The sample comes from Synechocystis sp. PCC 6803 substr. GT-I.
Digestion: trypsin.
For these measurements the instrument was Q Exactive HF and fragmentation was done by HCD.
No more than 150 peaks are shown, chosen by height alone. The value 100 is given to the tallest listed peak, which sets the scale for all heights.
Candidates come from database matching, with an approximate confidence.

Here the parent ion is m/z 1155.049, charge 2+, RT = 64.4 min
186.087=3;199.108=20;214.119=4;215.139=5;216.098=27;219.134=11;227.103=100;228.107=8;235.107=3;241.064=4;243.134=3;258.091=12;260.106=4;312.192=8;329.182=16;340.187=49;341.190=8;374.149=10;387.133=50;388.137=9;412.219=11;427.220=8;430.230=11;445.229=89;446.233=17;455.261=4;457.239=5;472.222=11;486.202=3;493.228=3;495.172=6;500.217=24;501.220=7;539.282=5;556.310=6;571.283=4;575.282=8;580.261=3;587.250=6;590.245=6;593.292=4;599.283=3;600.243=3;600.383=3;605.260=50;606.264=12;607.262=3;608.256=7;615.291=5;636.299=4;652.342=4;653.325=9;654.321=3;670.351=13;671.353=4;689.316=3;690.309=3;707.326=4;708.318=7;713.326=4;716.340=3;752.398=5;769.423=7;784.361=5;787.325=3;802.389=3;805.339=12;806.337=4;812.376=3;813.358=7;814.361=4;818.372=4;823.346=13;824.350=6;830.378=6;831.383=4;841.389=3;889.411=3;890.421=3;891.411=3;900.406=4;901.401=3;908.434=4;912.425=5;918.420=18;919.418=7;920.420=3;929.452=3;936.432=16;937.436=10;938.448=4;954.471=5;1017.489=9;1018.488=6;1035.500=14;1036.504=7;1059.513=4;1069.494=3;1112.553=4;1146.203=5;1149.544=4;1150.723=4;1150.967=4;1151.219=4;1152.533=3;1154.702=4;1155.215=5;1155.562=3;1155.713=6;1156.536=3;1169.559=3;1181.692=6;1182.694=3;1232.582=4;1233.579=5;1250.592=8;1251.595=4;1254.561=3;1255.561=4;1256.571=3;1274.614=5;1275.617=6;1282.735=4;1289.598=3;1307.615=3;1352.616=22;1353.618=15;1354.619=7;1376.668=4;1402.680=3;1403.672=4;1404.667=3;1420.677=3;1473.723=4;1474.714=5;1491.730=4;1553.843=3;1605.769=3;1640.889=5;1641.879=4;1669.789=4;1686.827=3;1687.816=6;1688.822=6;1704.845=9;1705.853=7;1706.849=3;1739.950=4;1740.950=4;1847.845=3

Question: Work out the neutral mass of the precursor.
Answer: 2308.083 Da, which is the difference m/z − 1.00728 multiplied by 2.

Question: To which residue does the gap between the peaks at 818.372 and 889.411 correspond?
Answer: Observed 71.039, residue mass 71.037, matched to alanine (A).

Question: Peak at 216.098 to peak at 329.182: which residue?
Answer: The observed gap, 113.084, agrees with the residue mass of leucine or isoleucine (L/I), 113.084.

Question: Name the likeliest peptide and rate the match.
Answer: SQLTYDDIVNTGLANVC(cam)PEIS
Estimated probability: 99%

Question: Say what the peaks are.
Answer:
ion	m/z
y2 +IS	219.134
y4 +PE	445.229
y5 +C(cam)	605.260
y7 +NV	818.372
y8 +A	889.411
y10 +GL	1059.513
y12 +NT	1274.614
b2 +SQ	216.098
b3 +L	329.182
b4 +T	430.230
b5 +Y	593.292
b6 +D	708.318
b7 +D	823.346
b8 +I	936.432
b9 +V	1035.500
b10 +N	1149.544
b11 +T	1250.592
b12 +G	1307.615
b14 +LA	1491.730
b15 +N	1605.769
b16 +V	1704.845
y4-H2O	427.220
y5-H2O	587.250
b4-H2O	412.219
b5-H2O	575.282
b6-H2O	690.309
b7-H2O	805.339
b8-H2O	918.420
b9-H2O	1017.489
b11-H2O	1232.582
b12-H2O	1289.598
b13-H2O	1402.680
b13-NH3	1403.672
b14-H2O	1473.723
b14-NH3	1474.714
b16-H2O	1686.827
b16-NH3	1687.816
b17-NH3	1847.845
a8	908.434
AN internal	186.087
PE-CO internal	199.108
VN internal	214.119
LT internal	215.139
PE internal	227.103
EI internal	243.134
C(cam)P internal	258.091
VC(cam) internal	260.106
PEI internal	340.187
NVC(cam) internal	374.149
C(cam)PE internal	387.133
VC(cam)PE internal	486.202
LTYD internal	493.228
TYDD internal	495.172
C(cam)PEI internal	500.217
PE internal M+1	228.107
PEI internal M+1	341.190
C(cam)PE internal M+1	388.137
y4 M+1	446.233
C(cam)PEI internal M+1	501.220
y5 M+1	606.264
y5 M+2	607.262
b7-H2O M+1	806.337
b7 M+1	824.350
y8 M+1	890.421
b8-H2O M+1	919.418
b8-H2O M+2	920.420
b8 M+1	937.436
b9-H2O M+1	1018.488
b9 M+1	1036.504
b11-H2O M+1	1233.579
b11 M+1	1251.595
y12 M+1	1275.617
b13-NH3 M+1	1404.667
b16-NH3 M+1	1688.822
b16 M+1	1705.853
b16 M+2	1706.849

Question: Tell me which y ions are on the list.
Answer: y2, y4, y5, y7, y8, y10 and y12.

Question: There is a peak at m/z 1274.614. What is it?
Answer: What appears at m/z 1274.614 is y12, namely the last 12 residues (NTGLANVCPEIS), charge 1+.